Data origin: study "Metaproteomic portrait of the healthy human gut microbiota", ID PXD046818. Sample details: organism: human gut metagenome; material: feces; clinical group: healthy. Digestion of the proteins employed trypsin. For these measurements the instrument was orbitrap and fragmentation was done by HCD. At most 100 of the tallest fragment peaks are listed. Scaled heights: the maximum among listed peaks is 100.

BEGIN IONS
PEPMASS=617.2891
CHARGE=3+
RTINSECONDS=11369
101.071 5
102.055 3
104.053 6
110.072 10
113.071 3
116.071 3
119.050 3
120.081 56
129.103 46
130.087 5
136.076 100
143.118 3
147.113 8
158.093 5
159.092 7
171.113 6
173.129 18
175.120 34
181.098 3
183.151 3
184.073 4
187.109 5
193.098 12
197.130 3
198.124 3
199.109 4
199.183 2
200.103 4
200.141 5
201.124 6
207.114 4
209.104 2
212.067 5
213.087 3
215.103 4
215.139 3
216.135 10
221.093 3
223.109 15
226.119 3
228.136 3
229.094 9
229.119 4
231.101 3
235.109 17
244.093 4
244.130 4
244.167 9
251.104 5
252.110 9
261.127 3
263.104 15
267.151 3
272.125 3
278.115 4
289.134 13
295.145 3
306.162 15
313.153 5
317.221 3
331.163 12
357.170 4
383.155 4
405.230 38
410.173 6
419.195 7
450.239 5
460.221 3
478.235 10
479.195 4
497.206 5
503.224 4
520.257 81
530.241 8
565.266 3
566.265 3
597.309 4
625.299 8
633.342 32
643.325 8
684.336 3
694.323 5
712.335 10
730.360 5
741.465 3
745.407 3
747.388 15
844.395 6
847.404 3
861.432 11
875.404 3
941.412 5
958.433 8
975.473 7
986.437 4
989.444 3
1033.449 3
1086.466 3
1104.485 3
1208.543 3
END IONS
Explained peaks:
y_1	175.120
y_2	306.162
y_3	405.230
y_4	520.257
y_5	633.342
y_6	747.388
y_7	861.432
y_8	975.473
b_2	216.135
b_3	331.163
b_4	478.235
b_5	625.299
b_5²⁺	313.153
b_6	712.335
b_7	875.404
b_8	989.444
y_1-NH3	158.093
y_2-NH3	289.134
y_6-NH3	730.360
y_7-NH3	844.395
y_10-NH3	1208.543
b_2-H2O	198.124
b_2-NH3	199.109
b_4-H2O	460.221
b_6-H2O	694.323
b_9-NH3	1086.466
a_4	450.239
a_5	597.309
a_6	684.336
a_7	847.404
internal N[Deamidated]V-CO	187.109
internal NI-CO	200.141
internal IN[Deamidated]-CO	201.124
internal FS-CO	207.114
internal N[Deamidated]V	215.103
internal SY-CO	223.109
internal NI	228.136
internal NN	229.094
internal IN[Deamidated]	229.119
internal FS	235.109
internal KD	244.130
internal SY	251.104
internal DF	263.104
internal FF-CO	267.151
internal YN	278.115
internal FF	295.145
internal DFF	410.173
internal SYNN	479.195
internal DFFS	497.206
imm. M	104.053
imm. F	120.081
imm. Y	136.076
Call: SKDFFSYNNNIN[Deamidated]VMR, probability 0.98
Modifications: deamidation on N12 | Molecular formula: C81H120N22O26S | Monoisotopic mass: 1848.8465 Da | Explained intensity: 70% | Bond coverage: 13 of 14 | Stretches of unproven order: S1-K2